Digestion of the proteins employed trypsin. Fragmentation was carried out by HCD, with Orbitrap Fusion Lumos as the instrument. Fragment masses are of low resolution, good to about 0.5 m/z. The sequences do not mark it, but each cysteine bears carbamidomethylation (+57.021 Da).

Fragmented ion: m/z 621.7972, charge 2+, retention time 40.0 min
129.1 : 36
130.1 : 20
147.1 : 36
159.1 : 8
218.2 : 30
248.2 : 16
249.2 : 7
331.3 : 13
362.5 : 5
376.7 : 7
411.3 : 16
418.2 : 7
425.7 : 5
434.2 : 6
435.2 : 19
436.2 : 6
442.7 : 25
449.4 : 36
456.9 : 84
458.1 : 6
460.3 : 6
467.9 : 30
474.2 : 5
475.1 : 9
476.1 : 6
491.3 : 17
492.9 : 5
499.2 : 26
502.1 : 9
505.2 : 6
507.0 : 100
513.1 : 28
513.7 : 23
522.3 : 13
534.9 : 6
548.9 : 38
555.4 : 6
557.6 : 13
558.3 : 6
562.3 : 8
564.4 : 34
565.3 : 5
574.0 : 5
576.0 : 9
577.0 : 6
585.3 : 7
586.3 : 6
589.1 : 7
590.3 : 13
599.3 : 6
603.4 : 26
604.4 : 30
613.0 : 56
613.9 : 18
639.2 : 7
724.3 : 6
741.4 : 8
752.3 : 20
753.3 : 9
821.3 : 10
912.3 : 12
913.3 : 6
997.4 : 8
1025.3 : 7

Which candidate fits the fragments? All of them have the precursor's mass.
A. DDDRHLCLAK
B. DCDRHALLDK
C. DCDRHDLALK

A; DDDRHLCLAK. The matched b and y ions number 18 for A, 5 for B and 6 for C.

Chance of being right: 99%
Fragment annotation:
129.1  y1-H2O
147.1  y1
218.2  y2
331.3  y3
449.4  y7++
456.9  b7++
491.3  y4
502.1  b4
507.0  y8++
548.9  b9++
564.4  y9++
604.4  y5
613.0  parent-H2O++
639.2  b5
741.4  y6
752.3  b6
753.3  b6 M+1
912.3  b7
913.3  b7 M+1